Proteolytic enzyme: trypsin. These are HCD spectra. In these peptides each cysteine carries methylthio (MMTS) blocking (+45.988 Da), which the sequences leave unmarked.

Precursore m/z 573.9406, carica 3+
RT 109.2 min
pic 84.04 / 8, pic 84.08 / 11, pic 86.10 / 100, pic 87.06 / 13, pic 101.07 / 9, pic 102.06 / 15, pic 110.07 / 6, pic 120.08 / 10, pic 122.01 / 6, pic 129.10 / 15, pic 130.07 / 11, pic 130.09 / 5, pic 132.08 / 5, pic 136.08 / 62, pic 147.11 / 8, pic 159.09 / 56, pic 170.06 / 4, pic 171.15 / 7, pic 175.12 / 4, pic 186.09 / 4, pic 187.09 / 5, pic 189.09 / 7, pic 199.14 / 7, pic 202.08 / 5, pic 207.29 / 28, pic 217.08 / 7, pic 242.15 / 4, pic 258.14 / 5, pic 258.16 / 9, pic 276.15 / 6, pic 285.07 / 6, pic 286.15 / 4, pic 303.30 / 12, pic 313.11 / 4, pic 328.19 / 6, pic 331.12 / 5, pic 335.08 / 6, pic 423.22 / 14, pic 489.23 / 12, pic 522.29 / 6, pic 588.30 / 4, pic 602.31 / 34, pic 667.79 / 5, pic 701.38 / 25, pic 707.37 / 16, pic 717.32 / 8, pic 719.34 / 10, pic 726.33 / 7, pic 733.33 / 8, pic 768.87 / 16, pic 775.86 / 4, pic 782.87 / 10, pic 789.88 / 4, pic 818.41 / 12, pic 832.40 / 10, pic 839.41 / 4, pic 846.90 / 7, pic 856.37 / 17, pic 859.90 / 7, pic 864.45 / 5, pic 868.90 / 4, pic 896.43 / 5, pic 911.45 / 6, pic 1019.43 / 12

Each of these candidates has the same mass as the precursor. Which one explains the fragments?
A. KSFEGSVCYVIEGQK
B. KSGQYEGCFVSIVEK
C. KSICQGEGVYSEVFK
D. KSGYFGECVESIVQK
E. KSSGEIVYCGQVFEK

KSSGEIVYCGQVFEK, candidate E. Match counts for b and y ions: 1 for A, 2 for B, 2 for C, 1 for D and 11 for E.

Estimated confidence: 99%
Identified fragments: {"86.10": "imm. L/I", "136.08": "imm. Y", "602.31": "b6", "701.38": "b7", "856.37": "y7", "707.37": "y6", "129.10": "y1-H2O", "102.06": "imm. E", "423.22": "y3", "1019.43": "y8", "489.23": "b5", "84.08": "imm. K-NH3", "120.08": "imm. F", "101.07": "imm. Q", "84.04": "imm. E-H2O", "147.11": "y1", "276.15": "y2", "335.08": "int. CGQ", "522.29": "y4", "864.45": "b8", "258.14": "y2-H2O", "130.09": "y1-NH3", "186.09": "int. GQ"}